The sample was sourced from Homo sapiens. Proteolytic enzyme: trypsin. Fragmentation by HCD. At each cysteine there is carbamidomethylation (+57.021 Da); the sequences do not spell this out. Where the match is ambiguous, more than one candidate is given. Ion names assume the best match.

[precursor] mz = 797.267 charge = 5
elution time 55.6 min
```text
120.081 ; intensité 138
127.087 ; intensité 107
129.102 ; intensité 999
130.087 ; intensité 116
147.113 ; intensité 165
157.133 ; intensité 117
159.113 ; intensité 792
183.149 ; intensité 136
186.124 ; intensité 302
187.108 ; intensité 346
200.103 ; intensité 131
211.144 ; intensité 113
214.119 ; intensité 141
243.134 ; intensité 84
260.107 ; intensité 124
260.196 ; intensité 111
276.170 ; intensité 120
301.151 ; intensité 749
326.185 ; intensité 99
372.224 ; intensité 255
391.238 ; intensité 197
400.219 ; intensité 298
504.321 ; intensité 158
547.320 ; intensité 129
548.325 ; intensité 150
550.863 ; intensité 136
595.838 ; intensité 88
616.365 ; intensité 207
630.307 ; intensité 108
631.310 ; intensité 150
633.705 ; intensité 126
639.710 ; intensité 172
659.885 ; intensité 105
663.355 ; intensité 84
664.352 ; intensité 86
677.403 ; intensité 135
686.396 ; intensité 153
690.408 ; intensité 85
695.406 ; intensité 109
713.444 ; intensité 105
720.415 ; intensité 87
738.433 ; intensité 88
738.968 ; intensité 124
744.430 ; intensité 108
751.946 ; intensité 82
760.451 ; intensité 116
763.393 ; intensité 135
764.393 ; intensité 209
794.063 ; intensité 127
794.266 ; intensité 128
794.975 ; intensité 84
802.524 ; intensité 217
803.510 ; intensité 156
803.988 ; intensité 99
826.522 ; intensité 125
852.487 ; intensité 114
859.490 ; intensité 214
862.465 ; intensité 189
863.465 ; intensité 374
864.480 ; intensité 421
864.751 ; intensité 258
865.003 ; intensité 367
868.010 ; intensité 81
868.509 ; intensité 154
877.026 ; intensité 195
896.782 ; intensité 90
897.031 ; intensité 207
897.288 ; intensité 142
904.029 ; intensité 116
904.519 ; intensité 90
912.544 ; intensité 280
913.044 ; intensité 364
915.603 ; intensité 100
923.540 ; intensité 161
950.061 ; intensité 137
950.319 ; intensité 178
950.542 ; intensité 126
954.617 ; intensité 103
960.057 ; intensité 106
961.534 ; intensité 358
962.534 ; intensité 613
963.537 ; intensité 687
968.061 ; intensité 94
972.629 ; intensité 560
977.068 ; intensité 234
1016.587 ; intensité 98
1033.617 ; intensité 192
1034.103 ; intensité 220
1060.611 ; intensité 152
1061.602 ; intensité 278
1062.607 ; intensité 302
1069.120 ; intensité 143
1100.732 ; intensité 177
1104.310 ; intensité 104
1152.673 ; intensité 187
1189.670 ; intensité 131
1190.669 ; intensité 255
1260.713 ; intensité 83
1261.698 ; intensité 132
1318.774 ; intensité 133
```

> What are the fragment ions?
y1-H2O (129.10); a2 (159.11); b3 (301.15); y9 (972.63); y16²⁺ isotope (913.04); b25³⁺ (961.53); b2 (187.11); b4 (400.22); y16²⁺ (912.54); a4 (372.22); y17²⁺ (977.07); y7 (802.52); b15²⁺ (859.49); b11²⁺ (616.37); y3 (391.24); y15²⁺ (877.03); y18²⁺ (1033.62); y10 (1100.73); b17³⁺ (639.71); y1 (147.11); b16²⁺ (923.54); y4 (504.32); y15-NH3²⁺ (868.51); y19-NH3²⁺ (1060.61); y19²⁺ (1069.12); imm F (120.08); b17-H2O²⁺ (950.06); y10²⁺ (550.86); b18³⁺ (677.40); b17-NH3²⁺ (950.54); y13²⁺ (738.97); y1-NH3 (130.09); y16-NH3²⁺ (904.03); y2 (260.20); y8 (915.60); y17-H2O²⁺ (968.06); b13²⁺ (738.43); b19³⁺ (720.42); b14²⁺ (794.98); y15-H2O²⁺ (868.01)

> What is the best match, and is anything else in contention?
SVNVKPLVTHRFPLEKALEAFETFKKGLGLKIMLK
How sure: 0.99
Next best: -

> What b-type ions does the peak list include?
b2, b3, b4, b11, b13, b14, b15, b16, b17, b18, b19 and b25.